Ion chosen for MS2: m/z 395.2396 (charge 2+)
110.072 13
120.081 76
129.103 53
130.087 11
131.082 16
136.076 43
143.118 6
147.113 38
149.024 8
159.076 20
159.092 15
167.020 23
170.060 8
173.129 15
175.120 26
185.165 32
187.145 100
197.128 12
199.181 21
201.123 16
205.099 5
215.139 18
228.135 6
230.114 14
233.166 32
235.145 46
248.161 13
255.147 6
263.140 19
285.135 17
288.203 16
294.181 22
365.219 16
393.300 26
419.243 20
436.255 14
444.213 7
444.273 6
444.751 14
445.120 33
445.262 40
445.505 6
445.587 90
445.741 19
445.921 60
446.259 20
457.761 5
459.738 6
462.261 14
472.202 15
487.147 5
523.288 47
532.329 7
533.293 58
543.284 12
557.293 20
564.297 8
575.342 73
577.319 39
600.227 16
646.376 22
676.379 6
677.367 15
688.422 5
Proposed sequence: TLIDVTK (confidence 0.80); else TLLDVTK (confidence 0.15)
The sequence fits with Ile and with Leu.
Precursor neutral mass: 788.465 Da
Identified fragments, assuming the first: 129.10: y(1)-H2O; 130.09: y(1)-NH3; 147.11: y(1); 187.15: a(2); 197.13: b(2)-H2O; 215.14: b(2); 248.16: y(2); 462.26: y(4); 575.34: y(5); 688.42: y(6)

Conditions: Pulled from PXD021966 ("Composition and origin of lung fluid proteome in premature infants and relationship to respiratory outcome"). The sample was obtained from Homo sapiens. Recorded for this sample: material: tracheal aspirate; clinical group: intubated premature infant with lung injury. Proteins were proteolysed with trypsin. Instrument = Q Exactive; fragmentation = HCD.